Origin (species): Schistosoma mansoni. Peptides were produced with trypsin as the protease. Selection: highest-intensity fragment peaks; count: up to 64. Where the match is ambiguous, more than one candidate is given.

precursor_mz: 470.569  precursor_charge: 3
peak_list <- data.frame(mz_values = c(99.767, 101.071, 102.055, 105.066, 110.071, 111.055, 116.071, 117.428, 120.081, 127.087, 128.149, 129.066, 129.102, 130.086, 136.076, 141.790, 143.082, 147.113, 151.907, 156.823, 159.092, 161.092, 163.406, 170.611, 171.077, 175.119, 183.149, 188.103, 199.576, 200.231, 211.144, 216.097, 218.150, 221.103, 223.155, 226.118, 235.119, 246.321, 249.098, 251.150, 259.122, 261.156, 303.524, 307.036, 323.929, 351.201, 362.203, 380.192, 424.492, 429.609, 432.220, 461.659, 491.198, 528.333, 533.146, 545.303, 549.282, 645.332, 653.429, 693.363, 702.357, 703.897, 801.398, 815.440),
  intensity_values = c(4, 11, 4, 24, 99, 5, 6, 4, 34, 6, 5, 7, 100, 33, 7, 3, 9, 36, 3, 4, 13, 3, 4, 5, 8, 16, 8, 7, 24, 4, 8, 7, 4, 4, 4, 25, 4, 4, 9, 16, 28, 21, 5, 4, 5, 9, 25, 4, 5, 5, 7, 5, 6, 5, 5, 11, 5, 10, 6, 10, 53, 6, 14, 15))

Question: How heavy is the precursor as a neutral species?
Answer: 1408.685 Da. Working: subtract the proton mass 1.00728 from the m/z, then multiply by 3.

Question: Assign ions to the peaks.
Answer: 147.113 is y1 +K, 261.156 is y2 +N, 362.203 is y3 +T, 645.332 is y5 +PW, 702.357 is y6 +G, 815.440 is y7 +L, 216.097 is b2 +NT, 129.102 is y1-H2O, 130.086 is y1-NH3, 188.103 is a2, 101.071 is imm Q, 110.071 is imm H, 159.092 is imm W

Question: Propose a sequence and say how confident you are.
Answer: NTNQHLGPWTNK
Assignment confidence: firm, 99%